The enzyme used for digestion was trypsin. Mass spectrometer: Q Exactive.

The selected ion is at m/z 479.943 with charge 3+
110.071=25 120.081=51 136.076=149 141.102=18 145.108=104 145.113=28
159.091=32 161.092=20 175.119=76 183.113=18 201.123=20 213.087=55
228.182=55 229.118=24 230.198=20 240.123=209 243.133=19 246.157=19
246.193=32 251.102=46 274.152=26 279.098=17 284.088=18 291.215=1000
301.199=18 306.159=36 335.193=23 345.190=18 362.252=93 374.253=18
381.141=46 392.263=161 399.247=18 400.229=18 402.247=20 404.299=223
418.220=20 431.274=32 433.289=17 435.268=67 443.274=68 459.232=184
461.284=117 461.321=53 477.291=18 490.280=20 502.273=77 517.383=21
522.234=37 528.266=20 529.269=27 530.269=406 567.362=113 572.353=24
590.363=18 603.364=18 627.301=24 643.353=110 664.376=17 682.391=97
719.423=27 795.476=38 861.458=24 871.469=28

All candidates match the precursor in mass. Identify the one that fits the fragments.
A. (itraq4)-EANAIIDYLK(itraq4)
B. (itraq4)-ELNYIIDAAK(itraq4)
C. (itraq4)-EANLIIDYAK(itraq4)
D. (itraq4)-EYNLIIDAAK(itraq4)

Choice A, (itraq4)-EANAIIDYLK(itraq4). For the b and y ions, the match counts are 11 for A, 4 for B, 5 for C and 4 for D.

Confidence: 0.99
Ion assignments: imm Y = 136.076; whole tag = 145.108; ID-CO internal = 201.123; ID internal = 229.118; a1 = 246.157; DY-CO internal = 251.102; b1 = 274.152; DY internal = 279.098; y1 = 291.215; b2 = 345.190; y2 = 404.299; b3 = 459.232; a4 = 502.273; b4 = 530.269; y3 = 567.362; b5 = 643.353; y4-H2O = 664.376; y4 = 682.391; y5 = 795.476; b7 = 871.469